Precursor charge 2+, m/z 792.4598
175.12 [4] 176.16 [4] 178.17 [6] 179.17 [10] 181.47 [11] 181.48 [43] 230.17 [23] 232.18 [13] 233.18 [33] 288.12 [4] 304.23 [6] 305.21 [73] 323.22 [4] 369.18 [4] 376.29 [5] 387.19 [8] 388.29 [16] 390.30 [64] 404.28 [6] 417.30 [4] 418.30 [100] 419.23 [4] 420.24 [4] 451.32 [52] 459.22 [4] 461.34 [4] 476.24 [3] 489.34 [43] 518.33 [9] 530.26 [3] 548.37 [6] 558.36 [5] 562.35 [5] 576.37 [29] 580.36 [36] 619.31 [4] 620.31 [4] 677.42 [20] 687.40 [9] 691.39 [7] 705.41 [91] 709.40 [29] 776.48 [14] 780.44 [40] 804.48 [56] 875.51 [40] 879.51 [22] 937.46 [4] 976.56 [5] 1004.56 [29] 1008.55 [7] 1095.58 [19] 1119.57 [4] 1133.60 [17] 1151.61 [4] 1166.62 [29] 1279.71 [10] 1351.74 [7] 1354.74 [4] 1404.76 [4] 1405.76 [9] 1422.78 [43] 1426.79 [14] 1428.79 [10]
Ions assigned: 288.12 (ASE internal), 305.21 (intact tag), 387.19 (ASEV internal), 390.30 (a1), 418.30 (b1), 451.32 (y1), 461.34 (a2), 489.34 (b2), 548.37 (a3), 558.36 (b3-H2O), 562.35 (y2-H2O), 576.37 (b3), 580.36 (y2), 677.42 (a4), 687.40 (b4-H2O), 691.39 (y3-H2O), 705.41 (b4), 709.40 (y3), 776.48 (a5), 780.44 (y4), 804.48 (b5), 875.51 (b6), 879.51 (y5), 976.56 (a7), 1004.56 (b7), 1008.55 (y6), 1095.58 (y7), 1133.60 (b8), 1166.62 (y8)
Best match: (+304.21)-IASEVAEEK(+304.21), probability 99%
Modified residues: a TMTpro tag on the N-terminus and a TMTpro tag on K9; Molecular formula: C57[13C]14H120N12[15N]4O23; Theoretical neutral mass: 1582.9063 Da; Error: -0.8 ppm; Intensity explained: 72%; Backbone bonds with an ion: 8 of 8; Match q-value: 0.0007; Protein match: Glycerol-3-phosphate dehydrogenase [NAD(+)], cytoplasmic (Gpd1, P13707); Protein's organism: Mus musculus; Observed mass: 1582.905 Da; Stretches of unproven order: none

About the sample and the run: Species listed for the study: Homo sapiens and Mus musculus. The sample: run type: fraction series; material: hippocampus; tmt channels: wild type and Crbn knockout mice (4 each); fraction: 14. Enzymatic digestion was performed using trypsin. Measured on Orbitrap Eclipse (HCD).